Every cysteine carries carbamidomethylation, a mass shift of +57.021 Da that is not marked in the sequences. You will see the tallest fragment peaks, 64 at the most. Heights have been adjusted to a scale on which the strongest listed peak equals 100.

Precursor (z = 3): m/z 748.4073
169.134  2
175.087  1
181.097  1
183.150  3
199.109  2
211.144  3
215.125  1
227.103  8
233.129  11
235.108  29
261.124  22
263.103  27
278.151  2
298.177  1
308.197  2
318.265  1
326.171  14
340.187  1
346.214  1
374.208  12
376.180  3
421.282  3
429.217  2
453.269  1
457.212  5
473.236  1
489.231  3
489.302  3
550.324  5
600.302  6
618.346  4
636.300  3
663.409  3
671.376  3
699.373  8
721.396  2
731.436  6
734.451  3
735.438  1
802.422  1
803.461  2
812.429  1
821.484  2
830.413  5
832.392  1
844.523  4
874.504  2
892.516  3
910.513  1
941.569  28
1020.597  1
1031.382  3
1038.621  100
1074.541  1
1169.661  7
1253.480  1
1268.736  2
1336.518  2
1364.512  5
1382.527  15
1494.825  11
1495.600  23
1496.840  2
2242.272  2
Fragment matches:
* 489.30 = y5
* 618.35 = y6
* 731.44 = y7
* 844.52 = y8
* 941.57 = y9
* 1038.62 = y10
* 1169.66 = y11
* 1268.74 = y12
* 1494.83 = y14
* 263.10 = b2
* 376.18 = b3
* 473.24 = b4
* 636.30 = b5
* 1074.54 = b9
* 1020.60 = y10-H2O
* 235.11 = a2
* 183.15 = LP-CO internal
* 199.11 = PE-CO internal
* 211.14 = LP internal
* 227.10 = PE internal
* 233.13 = PY-CO internal
* 261.12 = PY internal
* 308.20 = PPL internal
* 326.17 = PEV internal
* 340.19 = LPE internal
* 374.21 = LPY internal
* 421.28 = PPLL internal
* 453.27 = PLLE internal
* 457.21 = PEVM internal
* 550.32 = PPLLE internal
* 600.30 = PYLPE internal
* 663.41 = PPLLEL internal
* 699.37 = PYLPEV internal
Best candidate: DFLPYLPEVMPPLLELASAK, confident
Mass error: +1.8 ppm | Intensity explained: 78% | Bonds covered: 13 of 19 | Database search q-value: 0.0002 | Protein match: Importin N-terminal domain-containing protein (SMACR_03526, A0A8S9A677) | Organism: Sordaria macrospora | Measured neutral mass: 2242.200 Da

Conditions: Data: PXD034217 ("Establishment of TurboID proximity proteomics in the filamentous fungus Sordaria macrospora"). organism=Sordaria macrospora. The sample: material: mycelium; medium: Sordaria Westergaard's medium with 50 nM biotin and 40 mg/L arginine; time: 4 days growth; treatment: biotin boost 10 µM, 30 min; extract: biotin affinity purification (Strep-Tactin). The proteins had been digested by trypsin. Spectra from Q Exactive HF. Note that fragments of known charge are reported as if singly charged.